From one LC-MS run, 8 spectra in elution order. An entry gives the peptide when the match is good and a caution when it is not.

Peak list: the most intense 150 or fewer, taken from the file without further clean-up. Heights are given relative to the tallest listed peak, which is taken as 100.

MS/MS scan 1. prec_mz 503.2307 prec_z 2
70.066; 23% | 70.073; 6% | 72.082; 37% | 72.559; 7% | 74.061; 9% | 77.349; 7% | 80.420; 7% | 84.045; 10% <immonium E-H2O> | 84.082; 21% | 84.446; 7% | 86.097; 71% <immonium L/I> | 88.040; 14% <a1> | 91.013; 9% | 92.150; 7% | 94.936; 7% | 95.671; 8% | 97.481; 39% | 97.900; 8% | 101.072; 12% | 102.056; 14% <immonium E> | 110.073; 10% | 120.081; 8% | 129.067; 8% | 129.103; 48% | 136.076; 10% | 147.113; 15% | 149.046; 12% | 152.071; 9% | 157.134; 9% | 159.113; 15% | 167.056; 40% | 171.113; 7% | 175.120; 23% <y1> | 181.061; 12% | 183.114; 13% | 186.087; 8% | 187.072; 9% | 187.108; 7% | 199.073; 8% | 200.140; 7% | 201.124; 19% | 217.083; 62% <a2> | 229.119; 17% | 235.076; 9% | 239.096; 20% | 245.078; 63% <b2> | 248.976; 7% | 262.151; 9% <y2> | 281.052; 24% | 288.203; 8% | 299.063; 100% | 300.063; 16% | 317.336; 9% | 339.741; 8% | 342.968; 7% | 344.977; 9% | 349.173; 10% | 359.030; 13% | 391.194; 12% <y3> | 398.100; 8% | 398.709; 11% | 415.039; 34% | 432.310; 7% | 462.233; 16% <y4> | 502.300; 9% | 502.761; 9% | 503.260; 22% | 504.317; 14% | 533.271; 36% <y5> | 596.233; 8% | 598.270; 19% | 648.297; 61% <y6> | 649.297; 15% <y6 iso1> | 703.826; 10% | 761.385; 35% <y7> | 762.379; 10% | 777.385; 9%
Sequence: DELDAAESR
Certainty: very high
Bond coverage: 7 of 8 | Observed mass: 1004.447 Da | Peptide ends: one end was not made by the enzyme | Stretches of unproven order: D1-E2

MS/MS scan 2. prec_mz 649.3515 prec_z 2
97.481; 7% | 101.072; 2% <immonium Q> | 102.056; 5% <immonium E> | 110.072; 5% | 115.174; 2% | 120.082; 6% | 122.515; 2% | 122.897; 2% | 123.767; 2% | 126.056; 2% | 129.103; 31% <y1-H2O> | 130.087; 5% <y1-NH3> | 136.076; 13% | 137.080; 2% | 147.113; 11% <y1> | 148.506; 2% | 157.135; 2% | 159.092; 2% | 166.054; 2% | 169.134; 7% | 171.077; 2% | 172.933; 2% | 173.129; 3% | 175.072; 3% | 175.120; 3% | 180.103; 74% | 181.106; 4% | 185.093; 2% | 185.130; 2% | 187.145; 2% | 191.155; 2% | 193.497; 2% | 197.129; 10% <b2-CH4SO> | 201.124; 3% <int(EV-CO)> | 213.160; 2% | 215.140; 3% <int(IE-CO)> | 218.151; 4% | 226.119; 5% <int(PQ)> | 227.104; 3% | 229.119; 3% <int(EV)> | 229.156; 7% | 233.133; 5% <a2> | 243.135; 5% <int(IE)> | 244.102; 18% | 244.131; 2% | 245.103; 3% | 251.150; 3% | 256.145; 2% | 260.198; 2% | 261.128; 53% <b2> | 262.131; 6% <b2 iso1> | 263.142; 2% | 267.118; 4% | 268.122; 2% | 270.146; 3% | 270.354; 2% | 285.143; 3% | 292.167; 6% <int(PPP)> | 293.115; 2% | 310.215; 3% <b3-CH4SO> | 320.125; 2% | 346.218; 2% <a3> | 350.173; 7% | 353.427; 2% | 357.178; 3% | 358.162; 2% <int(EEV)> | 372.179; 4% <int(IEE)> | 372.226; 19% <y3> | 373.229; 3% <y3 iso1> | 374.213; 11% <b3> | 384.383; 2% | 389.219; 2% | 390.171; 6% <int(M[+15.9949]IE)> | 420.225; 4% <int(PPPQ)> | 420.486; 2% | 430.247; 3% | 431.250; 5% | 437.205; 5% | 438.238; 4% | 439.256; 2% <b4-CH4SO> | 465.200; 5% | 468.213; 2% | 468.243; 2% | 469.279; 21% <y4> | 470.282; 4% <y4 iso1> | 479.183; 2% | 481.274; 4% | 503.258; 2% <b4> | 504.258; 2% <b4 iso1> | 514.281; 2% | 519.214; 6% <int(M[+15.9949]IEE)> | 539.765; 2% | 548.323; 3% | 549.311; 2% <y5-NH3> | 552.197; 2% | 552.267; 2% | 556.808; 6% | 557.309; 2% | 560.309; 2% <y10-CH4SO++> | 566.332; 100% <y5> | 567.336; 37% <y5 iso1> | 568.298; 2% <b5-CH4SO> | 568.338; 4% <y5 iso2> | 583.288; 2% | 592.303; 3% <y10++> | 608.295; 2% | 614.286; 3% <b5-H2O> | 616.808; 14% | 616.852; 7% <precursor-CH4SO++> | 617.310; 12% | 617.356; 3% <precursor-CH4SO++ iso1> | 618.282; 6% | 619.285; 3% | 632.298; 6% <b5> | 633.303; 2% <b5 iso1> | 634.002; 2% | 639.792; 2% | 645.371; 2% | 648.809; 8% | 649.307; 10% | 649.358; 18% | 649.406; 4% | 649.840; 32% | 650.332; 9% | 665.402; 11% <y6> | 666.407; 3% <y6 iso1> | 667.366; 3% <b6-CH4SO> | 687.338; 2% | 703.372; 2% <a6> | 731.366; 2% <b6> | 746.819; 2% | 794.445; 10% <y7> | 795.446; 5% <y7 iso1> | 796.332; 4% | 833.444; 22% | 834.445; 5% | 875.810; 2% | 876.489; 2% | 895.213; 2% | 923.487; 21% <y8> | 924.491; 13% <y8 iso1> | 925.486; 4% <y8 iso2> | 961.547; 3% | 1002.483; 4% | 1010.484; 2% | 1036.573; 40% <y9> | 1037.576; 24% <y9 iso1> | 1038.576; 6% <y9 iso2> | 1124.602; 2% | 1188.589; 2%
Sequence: IM[+15.9949]IEEVPPPQK picked at isotope +1
Certainty: very high
Bond coverage: 9 of 10 | Observed mass: 1296.688 Da (M+1 peak) | Stretches of unproven order: P9-Q10

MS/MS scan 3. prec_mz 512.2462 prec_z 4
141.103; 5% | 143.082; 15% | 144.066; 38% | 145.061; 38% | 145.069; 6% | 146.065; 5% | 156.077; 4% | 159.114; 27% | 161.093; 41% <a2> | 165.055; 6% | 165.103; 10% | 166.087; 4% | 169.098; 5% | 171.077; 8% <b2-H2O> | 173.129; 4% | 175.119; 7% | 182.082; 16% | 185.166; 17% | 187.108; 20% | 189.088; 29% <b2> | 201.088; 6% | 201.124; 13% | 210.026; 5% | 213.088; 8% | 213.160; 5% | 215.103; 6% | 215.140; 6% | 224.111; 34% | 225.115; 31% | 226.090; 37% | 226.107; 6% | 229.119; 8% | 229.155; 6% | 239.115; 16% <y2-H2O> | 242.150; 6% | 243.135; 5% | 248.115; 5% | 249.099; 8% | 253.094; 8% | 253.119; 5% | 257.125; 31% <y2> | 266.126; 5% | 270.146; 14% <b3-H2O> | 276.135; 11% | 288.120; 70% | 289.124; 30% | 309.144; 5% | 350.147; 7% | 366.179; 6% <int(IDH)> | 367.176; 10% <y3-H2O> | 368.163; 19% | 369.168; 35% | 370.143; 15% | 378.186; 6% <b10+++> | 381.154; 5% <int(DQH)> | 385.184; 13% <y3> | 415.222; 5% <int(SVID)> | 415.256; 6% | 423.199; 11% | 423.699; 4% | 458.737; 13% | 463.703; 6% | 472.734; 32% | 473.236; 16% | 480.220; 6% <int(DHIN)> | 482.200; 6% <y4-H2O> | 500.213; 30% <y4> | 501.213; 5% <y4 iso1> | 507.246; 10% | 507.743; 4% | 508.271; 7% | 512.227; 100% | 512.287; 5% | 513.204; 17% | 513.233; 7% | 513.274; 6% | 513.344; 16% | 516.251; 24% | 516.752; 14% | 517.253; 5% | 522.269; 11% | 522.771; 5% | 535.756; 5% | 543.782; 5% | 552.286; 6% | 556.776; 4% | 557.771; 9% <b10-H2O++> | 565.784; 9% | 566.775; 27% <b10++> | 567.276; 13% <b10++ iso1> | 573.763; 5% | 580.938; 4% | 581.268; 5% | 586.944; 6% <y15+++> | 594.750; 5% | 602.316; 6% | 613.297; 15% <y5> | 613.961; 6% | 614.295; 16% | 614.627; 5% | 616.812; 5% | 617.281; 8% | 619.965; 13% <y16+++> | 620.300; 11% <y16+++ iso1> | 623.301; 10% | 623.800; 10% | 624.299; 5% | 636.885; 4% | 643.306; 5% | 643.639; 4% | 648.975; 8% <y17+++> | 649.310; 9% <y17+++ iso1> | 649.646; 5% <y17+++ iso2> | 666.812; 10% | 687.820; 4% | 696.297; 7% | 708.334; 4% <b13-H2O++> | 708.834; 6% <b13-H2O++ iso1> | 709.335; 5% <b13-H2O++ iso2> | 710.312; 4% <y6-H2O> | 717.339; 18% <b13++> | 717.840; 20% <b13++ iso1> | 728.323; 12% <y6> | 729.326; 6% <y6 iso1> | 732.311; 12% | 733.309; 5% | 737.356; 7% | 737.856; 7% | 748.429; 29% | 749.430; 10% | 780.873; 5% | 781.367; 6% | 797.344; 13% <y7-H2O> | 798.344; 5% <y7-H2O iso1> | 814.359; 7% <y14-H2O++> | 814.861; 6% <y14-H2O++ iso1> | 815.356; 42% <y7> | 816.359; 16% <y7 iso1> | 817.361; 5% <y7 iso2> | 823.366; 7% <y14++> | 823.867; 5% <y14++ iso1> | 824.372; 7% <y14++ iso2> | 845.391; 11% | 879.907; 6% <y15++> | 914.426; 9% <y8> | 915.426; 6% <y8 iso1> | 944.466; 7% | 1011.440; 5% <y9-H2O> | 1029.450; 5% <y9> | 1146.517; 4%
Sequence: TSVIDHINHDVSDLDQHT
Certainty: very high
Bond coverage: 12 of 17 | Observed mass: 2044.956 Da | Peptide ends: one end was not made by the enzyme | Stretches of unproven order: D5-H9, H17-T18

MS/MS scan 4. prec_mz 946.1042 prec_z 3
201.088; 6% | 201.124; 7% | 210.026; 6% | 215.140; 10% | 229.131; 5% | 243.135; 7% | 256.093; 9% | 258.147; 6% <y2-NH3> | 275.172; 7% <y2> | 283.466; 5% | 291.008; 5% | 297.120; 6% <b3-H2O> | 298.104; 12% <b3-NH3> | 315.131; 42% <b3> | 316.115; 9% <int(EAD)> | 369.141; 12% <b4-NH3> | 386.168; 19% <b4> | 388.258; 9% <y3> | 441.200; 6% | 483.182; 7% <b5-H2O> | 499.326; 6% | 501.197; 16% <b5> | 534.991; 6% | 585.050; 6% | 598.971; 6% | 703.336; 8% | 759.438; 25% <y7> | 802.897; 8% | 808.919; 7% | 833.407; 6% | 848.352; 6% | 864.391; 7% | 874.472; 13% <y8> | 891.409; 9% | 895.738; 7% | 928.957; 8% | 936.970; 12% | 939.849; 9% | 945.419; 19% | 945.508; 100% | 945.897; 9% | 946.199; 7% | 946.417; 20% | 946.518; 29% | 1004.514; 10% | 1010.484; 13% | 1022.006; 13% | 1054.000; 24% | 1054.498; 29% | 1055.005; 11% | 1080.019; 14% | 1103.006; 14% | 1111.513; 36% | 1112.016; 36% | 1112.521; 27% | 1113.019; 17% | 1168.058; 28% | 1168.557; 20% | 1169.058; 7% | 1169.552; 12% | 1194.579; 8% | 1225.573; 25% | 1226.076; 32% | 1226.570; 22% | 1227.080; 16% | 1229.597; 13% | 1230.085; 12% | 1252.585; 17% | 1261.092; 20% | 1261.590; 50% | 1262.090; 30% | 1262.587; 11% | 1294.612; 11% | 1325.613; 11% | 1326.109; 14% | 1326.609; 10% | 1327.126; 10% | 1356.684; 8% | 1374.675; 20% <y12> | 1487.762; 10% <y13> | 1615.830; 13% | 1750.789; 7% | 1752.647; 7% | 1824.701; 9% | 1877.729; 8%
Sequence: NAEADLEN[+0.9840]MQETIEELEDGKADLQK picked at isotope +2
Certainty: moderate
Other candidates: NAEADLENMQ[+0.9840]ETIEELEDGKADLQK picked at isotope +2 (very low)
Observed mass: 2835.291 Da (M+2 peak)

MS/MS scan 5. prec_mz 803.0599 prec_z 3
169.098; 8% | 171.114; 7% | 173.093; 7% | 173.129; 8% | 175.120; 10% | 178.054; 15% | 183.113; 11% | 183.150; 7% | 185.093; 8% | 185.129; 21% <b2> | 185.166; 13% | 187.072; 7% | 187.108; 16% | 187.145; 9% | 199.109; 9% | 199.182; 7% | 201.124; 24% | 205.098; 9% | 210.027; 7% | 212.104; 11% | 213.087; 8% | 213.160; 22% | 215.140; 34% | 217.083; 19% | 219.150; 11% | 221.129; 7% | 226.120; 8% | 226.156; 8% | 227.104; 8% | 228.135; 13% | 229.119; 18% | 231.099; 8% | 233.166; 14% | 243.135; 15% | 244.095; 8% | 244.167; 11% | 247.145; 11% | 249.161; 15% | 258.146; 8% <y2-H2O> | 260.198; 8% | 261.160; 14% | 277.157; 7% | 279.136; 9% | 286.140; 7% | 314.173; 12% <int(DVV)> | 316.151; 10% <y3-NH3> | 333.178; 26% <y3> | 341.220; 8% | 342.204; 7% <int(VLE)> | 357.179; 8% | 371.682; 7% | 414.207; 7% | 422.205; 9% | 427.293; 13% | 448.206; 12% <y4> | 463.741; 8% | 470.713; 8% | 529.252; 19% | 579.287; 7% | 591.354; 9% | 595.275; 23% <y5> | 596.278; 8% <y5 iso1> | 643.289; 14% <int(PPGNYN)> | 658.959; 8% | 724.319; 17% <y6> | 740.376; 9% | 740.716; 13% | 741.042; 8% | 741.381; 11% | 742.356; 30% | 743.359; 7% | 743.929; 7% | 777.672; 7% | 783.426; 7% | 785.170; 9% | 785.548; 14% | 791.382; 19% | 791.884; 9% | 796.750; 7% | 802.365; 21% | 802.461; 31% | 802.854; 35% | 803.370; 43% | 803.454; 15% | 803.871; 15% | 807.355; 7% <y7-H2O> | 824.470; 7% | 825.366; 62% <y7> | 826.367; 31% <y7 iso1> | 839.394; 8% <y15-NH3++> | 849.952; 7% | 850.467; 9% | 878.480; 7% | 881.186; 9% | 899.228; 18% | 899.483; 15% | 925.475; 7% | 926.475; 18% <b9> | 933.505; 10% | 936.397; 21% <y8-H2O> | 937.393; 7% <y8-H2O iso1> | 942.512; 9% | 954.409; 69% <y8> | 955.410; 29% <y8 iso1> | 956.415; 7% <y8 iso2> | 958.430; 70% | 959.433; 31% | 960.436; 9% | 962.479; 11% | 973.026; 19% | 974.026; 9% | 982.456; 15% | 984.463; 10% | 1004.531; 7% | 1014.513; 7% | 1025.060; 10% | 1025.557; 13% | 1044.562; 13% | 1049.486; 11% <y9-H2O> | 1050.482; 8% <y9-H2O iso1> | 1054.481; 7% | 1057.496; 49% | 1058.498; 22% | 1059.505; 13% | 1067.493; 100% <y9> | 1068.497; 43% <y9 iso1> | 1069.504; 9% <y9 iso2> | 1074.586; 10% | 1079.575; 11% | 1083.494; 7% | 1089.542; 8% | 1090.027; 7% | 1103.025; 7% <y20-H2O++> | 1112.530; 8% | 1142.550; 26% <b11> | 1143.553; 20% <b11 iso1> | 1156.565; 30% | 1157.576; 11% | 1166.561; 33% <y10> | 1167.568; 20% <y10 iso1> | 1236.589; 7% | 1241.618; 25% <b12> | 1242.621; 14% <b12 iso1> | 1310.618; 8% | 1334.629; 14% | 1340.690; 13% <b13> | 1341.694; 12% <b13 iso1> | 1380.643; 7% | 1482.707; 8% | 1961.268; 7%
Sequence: IAPPGNYNVTDVVLETEFDGEK
Certainty: very high
Bond coverage: 11 of 21 | Observed mass: 2406.158 Da | Peptide ends: one end was not made by the enzyme | Stretches of unproven order: I1-A2, P3-V9, T10-D11, G20-K22

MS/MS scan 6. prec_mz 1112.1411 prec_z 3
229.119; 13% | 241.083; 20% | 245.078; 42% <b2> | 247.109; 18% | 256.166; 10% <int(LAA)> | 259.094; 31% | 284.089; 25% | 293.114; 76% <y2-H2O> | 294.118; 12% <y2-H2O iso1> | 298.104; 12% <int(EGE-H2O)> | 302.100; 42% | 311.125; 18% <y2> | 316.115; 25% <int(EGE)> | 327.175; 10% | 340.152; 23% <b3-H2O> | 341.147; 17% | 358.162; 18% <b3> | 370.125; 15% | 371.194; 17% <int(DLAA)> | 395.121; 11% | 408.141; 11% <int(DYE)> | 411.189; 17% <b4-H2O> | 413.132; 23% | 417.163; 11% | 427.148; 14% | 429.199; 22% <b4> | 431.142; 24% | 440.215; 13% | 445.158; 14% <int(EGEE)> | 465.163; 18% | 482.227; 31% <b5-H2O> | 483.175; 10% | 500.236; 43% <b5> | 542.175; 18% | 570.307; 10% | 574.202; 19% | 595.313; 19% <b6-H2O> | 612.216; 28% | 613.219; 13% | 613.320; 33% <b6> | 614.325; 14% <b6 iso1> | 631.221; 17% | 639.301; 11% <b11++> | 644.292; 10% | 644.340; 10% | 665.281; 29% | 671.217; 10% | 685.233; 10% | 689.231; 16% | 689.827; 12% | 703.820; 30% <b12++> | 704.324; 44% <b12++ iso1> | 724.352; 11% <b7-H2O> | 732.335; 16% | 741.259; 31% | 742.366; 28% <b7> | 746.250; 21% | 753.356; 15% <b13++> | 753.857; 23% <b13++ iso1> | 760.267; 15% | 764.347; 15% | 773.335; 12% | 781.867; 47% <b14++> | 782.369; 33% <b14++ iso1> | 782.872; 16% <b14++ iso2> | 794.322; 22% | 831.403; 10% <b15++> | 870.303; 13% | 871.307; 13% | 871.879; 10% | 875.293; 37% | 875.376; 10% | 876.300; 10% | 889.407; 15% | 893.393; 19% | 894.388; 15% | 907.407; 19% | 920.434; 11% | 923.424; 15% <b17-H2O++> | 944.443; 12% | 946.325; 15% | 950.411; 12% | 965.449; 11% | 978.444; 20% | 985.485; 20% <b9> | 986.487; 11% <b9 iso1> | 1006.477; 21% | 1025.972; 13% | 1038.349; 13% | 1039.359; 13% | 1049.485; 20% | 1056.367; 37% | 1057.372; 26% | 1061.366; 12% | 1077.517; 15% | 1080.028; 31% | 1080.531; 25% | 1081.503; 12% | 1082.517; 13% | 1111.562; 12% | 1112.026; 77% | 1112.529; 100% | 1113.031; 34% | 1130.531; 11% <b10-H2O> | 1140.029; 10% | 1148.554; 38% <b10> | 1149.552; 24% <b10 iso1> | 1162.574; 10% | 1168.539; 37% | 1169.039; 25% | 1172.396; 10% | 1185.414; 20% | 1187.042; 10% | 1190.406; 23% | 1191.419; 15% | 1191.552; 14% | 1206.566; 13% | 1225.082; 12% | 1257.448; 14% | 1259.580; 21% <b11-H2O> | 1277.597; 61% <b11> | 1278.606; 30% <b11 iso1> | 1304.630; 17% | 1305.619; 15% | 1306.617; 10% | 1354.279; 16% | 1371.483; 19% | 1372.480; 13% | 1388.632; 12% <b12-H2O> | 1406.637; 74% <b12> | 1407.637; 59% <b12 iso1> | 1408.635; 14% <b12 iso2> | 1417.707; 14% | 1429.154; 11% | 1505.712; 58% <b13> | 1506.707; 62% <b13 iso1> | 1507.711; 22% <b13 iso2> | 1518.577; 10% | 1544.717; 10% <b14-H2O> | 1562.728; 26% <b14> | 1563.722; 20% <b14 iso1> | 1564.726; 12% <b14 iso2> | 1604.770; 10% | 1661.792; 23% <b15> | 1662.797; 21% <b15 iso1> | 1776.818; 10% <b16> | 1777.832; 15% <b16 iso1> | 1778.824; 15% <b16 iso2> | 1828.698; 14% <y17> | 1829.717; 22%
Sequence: EDLAALEKDYEEVGVDSAEAEGEEEEGEEY picked at isotope +1
Certainty: high
Bond coverage: 15 of 29 | Observed mass: 3333.401 Da (M+1 peak) | Stretches of unproven order: E1-D2, K8-D9, S17-E28, E29-Y30

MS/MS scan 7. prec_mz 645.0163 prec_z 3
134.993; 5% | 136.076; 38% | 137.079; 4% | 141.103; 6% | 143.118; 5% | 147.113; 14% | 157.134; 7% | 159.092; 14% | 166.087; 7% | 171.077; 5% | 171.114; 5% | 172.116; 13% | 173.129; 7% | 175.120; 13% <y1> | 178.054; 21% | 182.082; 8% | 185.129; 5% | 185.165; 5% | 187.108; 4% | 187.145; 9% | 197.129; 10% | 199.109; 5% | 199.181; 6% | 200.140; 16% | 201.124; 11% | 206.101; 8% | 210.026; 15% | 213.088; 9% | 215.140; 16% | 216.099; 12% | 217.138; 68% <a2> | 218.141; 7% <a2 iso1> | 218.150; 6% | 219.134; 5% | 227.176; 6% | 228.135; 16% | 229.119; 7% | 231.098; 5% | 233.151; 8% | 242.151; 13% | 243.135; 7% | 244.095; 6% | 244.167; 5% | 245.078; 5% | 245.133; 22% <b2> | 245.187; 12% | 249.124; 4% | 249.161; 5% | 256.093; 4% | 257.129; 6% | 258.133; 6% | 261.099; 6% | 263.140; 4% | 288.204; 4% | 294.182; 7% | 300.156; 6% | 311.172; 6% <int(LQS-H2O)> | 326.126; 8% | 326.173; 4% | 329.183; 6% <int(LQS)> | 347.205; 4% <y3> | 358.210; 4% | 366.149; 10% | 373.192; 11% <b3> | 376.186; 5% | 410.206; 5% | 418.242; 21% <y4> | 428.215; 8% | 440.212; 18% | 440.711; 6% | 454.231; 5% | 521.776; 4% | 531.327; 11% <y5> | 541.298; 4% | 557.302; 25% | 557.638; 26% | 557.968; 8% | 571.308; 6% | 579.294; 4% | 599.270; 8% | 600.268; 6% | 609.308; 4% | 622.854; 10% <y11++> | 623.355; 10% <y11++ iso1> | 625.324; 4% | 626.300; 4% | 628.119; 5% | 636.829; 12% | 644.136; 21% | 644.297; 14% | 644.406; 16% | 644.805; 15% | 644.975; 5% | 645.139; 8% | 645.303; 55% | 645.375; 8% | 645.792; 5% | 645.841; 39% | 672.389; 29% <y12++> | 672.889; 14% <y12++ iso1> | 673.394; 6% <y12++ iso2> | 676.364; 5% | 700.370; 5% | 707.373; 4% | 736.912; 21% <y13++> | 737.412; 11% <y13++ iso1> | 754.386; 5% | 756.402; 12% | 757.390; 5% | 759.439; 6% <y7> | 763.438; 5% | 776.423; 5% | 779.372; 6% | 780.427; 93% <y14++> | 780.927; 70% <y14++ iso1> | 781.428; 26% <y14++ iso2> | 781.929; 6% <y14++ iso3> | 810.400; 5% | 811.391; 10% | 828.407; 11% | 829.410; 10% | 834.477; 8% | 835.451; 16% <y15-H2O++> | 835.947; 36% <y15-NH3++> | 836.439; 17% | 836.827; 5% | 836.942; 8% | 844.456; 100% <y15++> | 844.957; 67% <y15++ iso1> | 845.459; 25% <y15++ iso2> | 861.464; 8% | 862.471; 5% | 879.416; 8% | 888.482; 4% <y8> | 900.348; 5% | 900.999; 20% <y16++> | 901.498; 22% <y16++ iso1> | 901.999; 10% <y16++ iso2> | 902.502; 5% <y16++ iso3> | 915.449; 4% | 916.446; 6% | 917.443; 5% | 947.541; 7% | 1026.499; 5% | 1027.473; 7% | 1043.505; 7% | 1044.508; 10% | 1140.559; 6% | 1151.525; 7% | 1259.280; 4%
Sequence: MLQSEVSRLEDLLAATR picked at isotope +1
Certainty: very high
Bond coverage: 12 of 16 | Observed mass: 1932.027 Da (M+1 peak) | Stretches of unproven order: S7-L9, D11-L12, A15-T16

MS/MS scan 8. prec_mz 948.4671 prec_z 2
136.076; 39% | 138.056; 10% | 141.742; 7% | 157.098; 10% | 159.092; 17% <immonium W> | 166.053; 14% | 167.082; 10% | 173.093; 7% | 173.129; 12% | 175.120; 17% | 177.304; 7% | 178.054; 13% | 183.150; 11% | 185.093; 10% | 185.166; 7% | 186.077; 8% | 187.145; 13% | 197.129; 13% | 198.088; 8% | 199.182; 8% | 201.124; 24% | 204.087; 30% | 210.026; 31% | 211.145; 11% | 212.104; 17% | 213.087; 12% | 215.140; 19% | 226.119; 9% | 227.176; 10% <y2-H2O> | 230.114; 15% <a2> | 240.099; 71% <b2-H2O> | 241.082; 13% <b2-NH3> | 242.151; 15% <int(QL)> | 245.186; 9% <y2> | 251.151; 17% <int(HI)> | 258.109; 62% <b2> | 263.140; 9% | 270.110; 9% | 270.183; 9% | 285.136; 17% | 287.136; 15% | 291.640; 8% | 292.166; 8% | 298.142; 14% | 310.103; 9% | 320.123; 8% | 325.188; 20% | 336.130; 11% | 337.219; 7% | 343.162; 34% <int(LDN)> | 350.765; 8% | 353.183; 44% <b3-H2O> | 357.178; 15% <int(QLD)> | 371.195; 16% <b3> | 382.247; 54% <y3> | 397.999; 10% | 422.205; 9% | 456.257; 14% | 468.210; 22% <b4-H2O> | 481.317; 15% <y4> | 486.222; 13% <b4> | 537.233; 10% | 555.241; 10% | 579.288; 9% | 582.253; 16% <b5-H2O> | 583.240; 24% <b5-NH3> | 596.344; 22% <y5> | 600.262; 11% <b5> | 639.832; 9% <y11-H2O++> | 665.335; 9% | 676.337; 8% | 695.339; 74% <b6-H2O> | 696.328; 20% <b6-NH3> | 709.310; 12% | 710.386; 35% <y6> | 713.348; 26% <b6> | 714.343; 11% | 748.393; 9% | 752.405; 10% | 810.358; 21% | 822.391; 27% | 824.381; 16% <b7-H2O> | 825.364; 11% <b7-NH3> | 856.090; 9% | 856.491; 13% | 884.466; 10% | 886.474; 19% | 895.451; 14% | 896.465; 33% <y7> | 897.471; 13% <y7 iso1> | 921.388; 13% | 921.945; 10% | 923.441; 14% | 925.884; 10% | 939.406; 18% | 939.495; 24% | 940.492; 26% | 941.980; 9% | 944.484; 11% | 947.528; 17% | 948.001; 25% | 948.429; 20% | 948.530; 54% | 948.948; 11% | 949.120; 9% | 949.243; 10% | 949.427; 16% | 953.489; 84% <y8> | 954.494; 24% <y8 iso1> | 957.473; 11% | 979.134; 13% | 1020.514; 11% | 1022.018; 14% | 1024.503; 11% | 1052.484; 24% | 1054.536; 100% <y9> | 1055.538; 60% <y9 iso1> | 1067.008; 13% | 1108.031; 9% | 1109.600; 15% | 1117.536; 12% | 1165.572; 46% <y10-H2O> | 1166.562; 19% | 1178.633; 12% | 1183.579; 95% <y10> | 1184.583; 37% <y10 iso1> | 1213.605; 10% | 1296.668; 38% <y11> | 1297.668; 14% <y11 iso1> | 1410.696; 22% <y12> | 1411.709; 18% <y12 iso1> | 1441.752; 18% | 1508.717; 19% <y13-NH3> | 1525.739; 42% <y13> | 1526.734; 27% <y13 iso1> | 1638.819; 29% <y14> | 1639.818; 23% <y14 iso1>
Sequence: EQLDNLETGWNDVHIL
Certainty: very high
Bond coverage: 13 of 15 | Observed mass: 1894.920 Da | Peptide ends: one end was not made by the enzyme | Stretches of unproven order: E1-Q2

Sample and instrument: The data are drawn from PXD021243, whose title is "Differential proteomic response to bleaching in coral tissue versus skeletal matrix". Proteolytic enzyme: trypsin. MS2 spectra: HCD, acquired on Q Exactive.